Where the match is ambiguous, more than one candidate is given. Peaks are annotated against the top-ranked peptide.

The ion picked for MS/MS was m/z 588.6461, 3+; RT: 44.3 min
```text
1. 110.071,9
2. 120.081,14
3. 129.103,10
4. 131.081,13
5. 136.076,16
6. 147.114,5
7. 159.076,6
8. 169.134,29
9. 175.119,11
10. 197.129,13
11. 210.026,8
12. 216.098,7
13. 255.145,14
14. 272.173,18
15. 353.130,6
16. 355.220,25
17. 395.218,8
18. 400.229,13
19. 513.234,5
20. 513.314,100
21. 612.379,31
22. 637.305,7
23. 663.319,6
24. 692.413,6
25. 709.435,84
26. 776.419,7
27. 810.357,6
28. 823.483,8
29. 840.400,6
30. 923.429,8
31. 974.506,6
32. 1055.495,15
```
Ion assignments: y1 at 175.12, y2 at 272.17, y3 at 400.23, y4 at 513.31, y5 at 612.38, y6 at 709.44, y6^2+ at 355.22, y7 at 823.48, b2 at 159.08, b8 at 840.40, b10 at 1055.50, y2-17 at 255.15, y6-17 at 692.41, b7-64 at 663.32, b9-18 at 923.43, a2 at 131.08, internal PV-28 at 169.13, internal PV at 197.13, internal TN at 216.10, H immonium at 110.07
Assignment: GTM(+15.99)GNHLLTNPVLQPR
How sure: 99%
Elemental formula: C75H126N24O23S
Intensity explained: 81%
Bond coverage: 9 of 15
Order taken from the database: G1-T2, M3-L8

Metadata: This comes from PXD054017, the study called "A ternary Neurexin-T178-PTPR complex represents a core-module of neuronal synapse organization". Species in the dataset: Mus musculus and Rattus norvegicus. Enzyme: trypsin.